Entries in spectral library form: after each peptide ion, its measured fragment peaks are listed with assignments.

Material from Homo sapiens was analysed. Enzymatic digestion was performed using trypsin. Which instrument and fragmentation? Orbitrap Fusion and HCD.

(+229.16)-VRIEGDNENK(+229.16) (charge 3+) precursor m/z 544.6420
175.118	7	?
176.161	6	?
186.152	6	?
188.159	7	?
219.150	5	?
226.270	43	?
229.168	7	?
230.170	100	tag ion
243.174	13	b2 2+
248.181	5	?
256.193	5	?
301.242	6	a1
329.240	8	b1
350.239	12	?
364.238	14	b4 2+
376.274	36	y1
401.750	6	?
414.269	16	?
450.261	64	b6 2+
453.769	9	?
468.310	21	b2-NH3
473.296	9	y2-NH3
490.319	31	y2
498.772	6	b7-NH3 2+
504.332	6	?
507.281	7	b7 2+
507.781	8	b7 2+ isotope
513.317	20	?
521.828	6	?
529.834	6	?
529.975	6	?
538.965	10	precursor-NH3 3+
553.400	8	?
557.802	22	?
571.805	15	b8 2+
581.398	16	b3-NH3
601.355	9	y3-H2O
619.359	12	y3
628.823	10	b9 2+
629.328	22	?
629.818	9	?
637.835	9	?
710.435	12	b4-NH3
716.374	5	y4-NH3
729.386	17	?
733.405	22	y4
737.396	11	?
737.896	33	?
738.403	34	?
739.396	26	?
767.459	6	b5-NH3
869.485	8	?
882.489	12	b6-NH3
899.514	17	b6
905.448	5	y6
930.555	17	?
932.536	13	?
970.152	5	?
996.534	6	b7-NH3
1114.604	6	?
1256.638	7	b9
1257.659	6	?
1274.655	10	?
1317.645	12	?
How sure: 0.99

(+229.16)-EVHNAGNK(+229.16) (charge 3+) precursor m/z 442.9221
158.092	6	int. NA-CO
166.061	5	?
186.087	4	int. NA
226.270	22	?
230.170	61	tag ion
251.518	3	?
284.176	67	?
295.648	4	?
297.675	4	?
298.173	49	b3 2+
306.686	4	?
330.272	6	?
331.217	14	a1
341.197	4	?
355.196	35	b4 2+
359.212	60	b1
368.204	18	?
376.278	23	y1
390.714	5	b5 2+
396.714	8	?
410.712	4	b6-NH3 2+
430.287	28	a2
458.281	100	b2
468.225	6	?
473.301	5	?
490.319	19	y2
547.339	47	y3
567.343	7	a3
595.339	24	b3
618.376	26	y4
715.393	6	y5-NH3
732.418	10	y5
1090.636	4	?
How sure: 0.99

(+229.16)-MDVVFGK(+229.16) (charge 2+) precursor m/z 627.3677
120.080	7	immonium F
136.076	3	?
157.430	3	?
173.148	7	?
175.118	4	?
175.155	5	?
186.153	6	?
188.159	7	?
199.107	4	?
202.442	3	?
226.271	26	?
229.168	5	?
230.170	100	tag ion
248.183	4	?
333.215	14	a1
358.226	5	?
361.211	16	b1
376.275	29	y1
378.231	3	?
393.232	4	?
404.252	8	?
433.297	30	y2
443.319	4	?
471.313	9	?
475.240	5	?
476.237	83	b2
489.360	6	?
506.313	5	?
534.341	11	?
547.307	9	a3
575.303	37	b3
580.365	41	y3
618.378	15	?
646.375	8	a4
674.373	38	b4
679.434	24	y4
697.469	4	?
755.435	4	?
778.503	19	y5
821.439	14	b5
844.474	4	?
871.545	5	?
878.464	8	b6
893.526	13	y6
896.484	6	?
1024.566	10	?
1025.584	5	?
1095.595	14	?
1096.609	36	?
1099.609	32	?
How sure: 0.99

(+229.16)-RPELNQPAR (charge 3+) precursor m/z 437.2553
136.075	5	?
158.092	19	y1-NH3
169.097	6	int. PA
175.118	100	y1
175.137	7	?
179.641	6	?
193.639	14	b1 2+
199.108	8	int. PE-CO
226.270	21	?
227.104	5	int. PE
229.129	5	y2-NH3
230.170	31	tag ion
233.651	8	b2-NH3 2+
246.155	8	y2
248.180	14	?
292.690	9	?
305.200	6	?
306.685	18	b3 2+
326.181	16	y3-NH3
343.207	50	y3
344.254	5	?
349.231	9	?
363.227	6	b4 2+
367.228	6	?
369.243	37	?
371.745	6	?
376.274	10	?
379.764	5	?
406.251	10	?
411.732	5	b5-NH3 2+
420.250	36	b5 2+
421.776	6	?
428.763	40	?
433.293	17	?
454.239	15	y4-NH3
457.293	11	?
461.767	6	?
466.300	7	b2-NH3
470.282	53	?
471.294	85	?
475.762	8	b6-NH3 2+
483.778	6	?
484.278	53	b6 2+
520.827	19	?
532.806	8	b7 2+
544.326	6	?
556.340	7	?
556.846	7	?
561.349	5	?
567.343	8	?
568.298	13	?
576.320	9	?
577.326	12	?
578.319	16	?
585.309	23	y5
595.338	40	b3-NH3
606.338	6	?
607.333	8	?
698.394	13	y6
708.420	11	b4-NH3
822.468	8	b5-NH3
827.430	5	y7
839.487	10	b5
924.487	24	y8
How sure: 0.99